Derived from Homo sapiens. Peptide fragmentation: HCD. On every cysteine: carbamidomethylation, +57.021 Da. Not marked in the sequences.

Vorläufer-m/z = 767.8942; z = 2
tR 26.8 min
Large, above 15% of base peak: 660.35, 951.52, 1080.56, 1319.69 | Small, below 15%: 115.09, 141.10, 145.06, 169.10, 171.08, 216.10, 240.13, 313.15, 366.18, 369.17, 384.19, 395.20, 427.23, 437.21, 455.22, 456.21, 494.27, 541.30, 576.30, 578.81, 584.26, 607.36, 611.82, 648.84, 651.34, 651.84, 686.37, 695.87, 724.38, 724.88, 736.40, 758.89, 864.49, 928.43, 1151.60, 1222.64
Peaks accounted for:
y3: 395.20
y4: 494.27
y5: 607.36
y6: 736.40
y7: 864.49
y8: 951.52
y9: 1080.56
y10: 1151.60
y10^2+: 576.30
y11: 1222.64
y11^2+: 611.82
y12: 1319.69
y12^2+: 660.35
y13^2+: 695.87
y14^2+: 724.38
b2: 145.06
b3: 216.10
b4: 313.15
b5: 384.19
b6: 455.22
b10: 928.43
b13^2+: 648.84
y12-H2O^2+: 651.34
b5-H2O: 366.18
b6-H2O: 437.21
b10-NH3^2+: 456.21
a6: 427.23
p-H2O^2+: 758.89
internal AP-CO: 141.10
internal AP: 169.10
internal APA: 240.13
internal PAAE: 369.17
y12-H2O^2+ M+1: 651.84
y14^2+ M+1: 724.88
Assignment: SGAPAAESKEIVRGY - 99%
Formula: C66H107N19O23; Error: -3.2 ppm; Bonds covered: 13 of 14; Observed mass: 1533.774 Da; Order not fixed by the main ion series: G14-Y15